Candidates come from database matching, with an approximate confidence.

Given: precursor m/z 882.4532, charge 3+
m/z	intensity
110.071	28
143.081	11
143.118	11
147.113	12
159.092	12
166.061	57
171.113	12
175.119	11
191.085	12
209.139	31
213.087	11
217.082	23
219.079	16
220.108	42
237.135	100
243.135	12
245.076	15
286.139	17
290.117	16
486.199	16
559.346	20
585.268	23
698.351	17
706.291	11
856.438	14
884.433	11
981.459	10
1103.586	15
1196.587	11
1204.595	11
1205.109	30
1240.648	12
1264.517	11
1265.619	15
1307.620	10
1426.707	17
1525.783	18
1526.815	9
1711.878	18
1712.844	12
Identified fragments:
mz,ion
237.135,b2
209.139,a2
1205.109,y21 2+
110.071,imm. H
585.268,internal-PDLC(+57.02)V
217.082,internal-TD
559.346,y5
1711.878,y15
1525.783,y14
286.139,internal-VDA
1426.707,y13
698.351,internal-PDLC(+57.02)VI
486.199,internal-PDLC(+57.02)
1103.586,y10
856.438,y15 2+
147.113,y1
159.092,imm. W
1240.648,y11
213.087,internal-PD
1196.587,y21-NH3 2+
Rank 1: VHPDLC(+57.02)VIWVDAHTDINTPLTTK (high, 90%)
Modified residues: carbamidomethylation on C6 | Molecular formula: C118H185N31O36S | Mass error: +2.2 ppm | Share of listed intensity explained: 59% | Residues the ladder does not order: V1-H2, P3-I8, D11-A12, T14-T18, P19-T22

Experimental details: The biological material was derived from Bos taurus. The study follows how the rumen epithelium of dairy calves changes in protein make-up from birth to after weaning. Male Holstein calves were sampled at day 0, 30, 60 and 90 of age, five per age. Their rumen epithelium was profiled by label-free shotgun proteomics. Conditions of this sample: strain: Holstein; material: rumen epithelium. Digestion of the proteins employed trypsin. Fragmentation was carried out by HCD, with Q Exactive HF as the instrument.